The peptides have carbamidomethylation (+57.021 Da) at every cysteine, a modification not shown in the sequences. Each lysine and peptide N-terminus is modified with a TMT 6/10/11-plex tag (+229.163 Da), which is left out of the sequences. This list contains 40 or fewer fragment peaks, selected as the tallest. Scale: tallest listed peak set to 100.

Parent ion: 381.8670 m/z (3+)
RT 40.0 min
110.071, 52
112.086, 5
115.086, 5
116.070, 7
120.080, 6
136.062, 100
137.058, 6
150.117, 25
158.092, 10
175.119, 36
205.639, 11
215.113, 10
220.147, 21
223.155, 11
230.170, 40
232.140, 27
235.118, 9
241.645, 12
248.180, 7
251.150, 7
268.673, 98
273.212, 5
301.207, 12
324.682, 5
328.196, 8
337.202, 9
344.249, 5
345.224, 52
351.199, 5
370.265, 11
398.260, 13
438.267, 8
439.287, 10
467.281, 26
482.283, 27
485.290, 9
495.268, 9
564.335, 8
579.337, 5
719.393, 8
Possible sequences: {"PAS[+79.9663]PHIGR": "secure, 99%"}
PTMs: phosphorylation on S3 | Calculated monoisotopic mass: 1142.5800 Da | Share of listed intensity explained: 52% | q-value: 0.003 | Organism: Homo sapiens | Precursor neutral mass: 1142.579 Da
Ions assigned: imm. H (110.07) | y3 (345.22) | whole tag (230.17) | y1 (175.12) | y2 (232.14) | y4 (482.28) | b3-98 (467.28) | b2 (398.26) | y4(2+) (241.65) | int HI-28 (223.16) | a2 (370.27) | y2-17 (215.11) | y1-17 (158.09) | int PH (235.12) | y3-17 (328.20) | y7-98 (719.39) | b4-98 (564.34) | int HI (251.15) | imm. R-17 (112.09) | y5 (579.34) | b5-98(2+) (351.20) | y6-98(2+) (324.68)

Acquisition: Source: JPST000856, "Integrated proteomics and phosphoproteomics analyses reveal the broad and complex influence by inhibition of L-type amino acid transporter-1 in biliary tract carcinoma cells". The sample is from Homo sapiens. Sample conditions: strain: HuCCT1; material: biliary tract cancer cells; extract: IMAC phosphopeptide enrichment. The protease here was trypsin. Acquired on Q Exactive.